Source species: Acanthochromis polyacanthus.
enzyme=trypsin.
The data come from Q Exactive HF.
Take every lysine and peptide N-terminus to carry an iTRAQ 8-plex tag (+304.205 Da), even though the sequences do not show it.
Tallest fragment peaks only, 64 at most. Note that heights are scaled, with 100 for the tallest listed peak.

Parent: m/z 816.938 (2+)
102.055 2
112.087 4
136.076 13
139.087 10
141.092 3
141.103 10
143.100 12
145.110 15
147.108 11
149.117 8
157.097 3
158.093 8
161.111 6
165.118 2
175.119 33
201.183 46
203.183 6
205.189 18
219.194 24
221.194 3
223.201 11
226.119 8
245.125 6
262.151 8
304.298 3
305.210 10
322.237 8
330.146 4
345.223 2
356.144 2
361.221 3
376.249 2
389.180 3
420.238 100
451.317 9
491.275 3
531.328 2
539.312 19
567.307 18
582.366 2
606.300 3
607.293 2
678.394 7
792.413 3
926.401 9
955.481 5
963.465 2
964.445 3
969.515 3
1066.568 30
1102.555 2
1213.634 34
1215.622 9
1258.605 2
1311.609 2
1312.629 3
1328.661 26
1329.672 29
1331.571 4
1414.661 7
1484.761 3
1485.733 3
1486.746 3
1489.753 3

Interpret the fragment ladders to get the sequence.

Taking the precursor at m/z 816.938 with its charge of 2+, we get a neutral mass of 1631.861 Da.

y ladder, starting at 19.018 for water plus a proton, read from the C-terminus:
y1 175.119: +156.101 = R
y2 262.151: +87.032 = S
y3 361.221: +99.070 = V
y5 531.328: +170.107 = a gap consistent with A + V, or G + L/I
y6 678.394: +147.066 = F
y8 969.515: +291.121 = a gap consistent with Q + Y
y9 1066.568: +97.053 = P
y10 1213.634: +147.066 = F
The gap from the last y ion to the whole peptide (MH+) is 419.23, which corresponds to D with the terminal +304.21

From the N-terminus, the b series, with one proton (1.007) as its origin:
b1 420.238: +419.231 = D with the terminal +304.21
b2 567.307: +147.069 = F
b4 792.413: +225.106 = a gap consistent with P + Q
b5 955.481: +163.068 = Y
b6 1102.555: +147.074 = F

The complement of y 969.515 lies 128.05 from b 792.413: Q

The steps fix DFPQYF[170.107]VSR, where a mass stands for residues that they leave open.

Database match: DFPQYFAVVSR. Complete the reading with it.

Gap 170.107 -> AV (170.106)
Its calculated mass is 1631.861 Da, and the precursor gives 1631.861.

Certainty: very high
Peaks accounted for: 112.087 imm. R-NH3, 136.076 imm. Y, 158.093 y1-NH3, 175.119 y1, 226.119 int PQ, 245.125 y2-NH3, 262.151 y2, 305.210 whole tag, 361.221 y3, 389.180 int PQY, 420.238 b1, 531.328 y5, 539.312 a2, 567.307 b2, 678.394 y6, 792.413 b4, 955.481 b5, 969.515 y8, 1066.568 y9, 1102.555 b6, 1213.634 y10